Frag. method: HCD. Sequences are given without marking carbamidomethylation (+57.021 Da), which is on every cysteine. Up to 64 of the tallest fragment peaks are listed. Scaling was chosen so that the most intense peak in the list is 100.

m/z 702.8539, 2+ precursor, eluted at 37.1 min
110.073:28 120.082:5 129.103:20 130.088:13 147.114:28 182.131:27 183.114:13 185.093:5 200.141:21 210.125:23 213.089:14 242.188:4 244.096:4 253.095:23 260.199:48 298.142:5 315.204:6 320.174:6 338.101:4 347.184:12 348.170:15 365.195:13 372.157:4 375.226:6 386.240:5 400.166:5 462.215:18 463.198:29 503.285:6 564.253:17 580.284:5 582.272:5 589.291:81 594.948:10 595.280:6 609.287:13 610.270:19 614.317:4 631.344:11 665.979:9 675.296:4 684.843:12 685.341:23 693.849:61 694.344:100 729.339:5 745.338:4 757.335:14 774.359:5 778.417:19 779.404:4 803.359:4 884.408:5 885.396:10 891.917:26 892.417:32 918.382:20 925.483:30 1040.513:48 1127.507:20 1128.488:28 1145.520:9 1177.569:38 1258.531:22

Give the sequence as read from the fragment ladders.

The precursor at m/z 702.8539, charge 2+, has a neutral mass of 1403.693 Da.

y ions: C-terminus first, starting mass water plus a proton (19.018):
y1 147.114: +128.096 = K
y2 260.199: +113.085 = L/I
y3 375.226: +115.027 = D
y4 503.285: +128.059 = Q
y5 631.344: +128.059 = Q
y6 778.417: +147.073 = F
y7 925.483: +147.066 = F
y8 1040.513: +115.030 = D
y9 1177.569: +137.056 = H
Final y -> MH+: 227.13 = maybe A + R, or L/I + N, or Q + V; order not shown

b ladder as read from the N-terminus, with a proton (1.007) as the base:
b(n) 365.195: +364.188 = a gap of unknown composition
b(n) 774.359: +409.164 = a gap of unknown composition
b(n) 1145.520: +371.161 = a gap of unknown composition
The gap from the last b ion to the whole peptide (MH+, less water) is 241.17, which corresponds to maybe K + L/I; order not shown

What the steps support is (227.13 Da)HDFFQQDLK; they leave the rest open. Read L as L or I.

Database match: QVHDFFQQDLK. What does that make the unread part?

QV accounts for the 227.13 gap (calc. 227.127).
The whole peptide comes to 1403.683 Da, against 1403.693 measured.

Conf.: 99%
Peak identities:
m/z 694.344: p-NH3++
m/z 589.291: y9++
m/z 693.849: p-H2O++
m/z 260.199: y2+
m/z 1040.513: y8+
m/z 1177.569: y9+
m/z 925.483: y7+
m/z 463.198: b4-NH3+
m/z 1128.488: b9-NH3+
m/z 110.073: H immonium
m/z 147.114: y1+
m/z 210.125: b2-H2O+
m/z 253.095: internal-HD
m/z 200.141: a2+
m/z 129.103: y1-H2O+
m/z 1127.507: b9-H2O+
m/z 610.270: b5-NH3+
m/z 778.417: y6+
m/z 462.215: b4-H2O+
m/z 564.253: b9-H2O++
m/z 348.170: b3-NH3+
m/z 757.335: b6-NH3+
m/z 365.195: b3+
m/z 130.088: y1-NH3+
m/z 609.287: b5-H2O+
m/z 347.184: b3-H2O+
m/z 631.344: y5+
m/z 885.396: b7-NH3+
m/z 1145.520: b9+
m/z 503.285: y4+
m/z 375.226: y3+
m/z 580.284: y9-H2O++
m/z 400.166: internal-HDF
m/z 120.082: F immonium
m/z 884.408: b7-H2O+
m/z 774.359: b6+
m/z 614.317: y5-NH3+
m/z 372.157: internal-QQD
m/z 242.188: y2-H2O+
m/z 244.096: internal-QD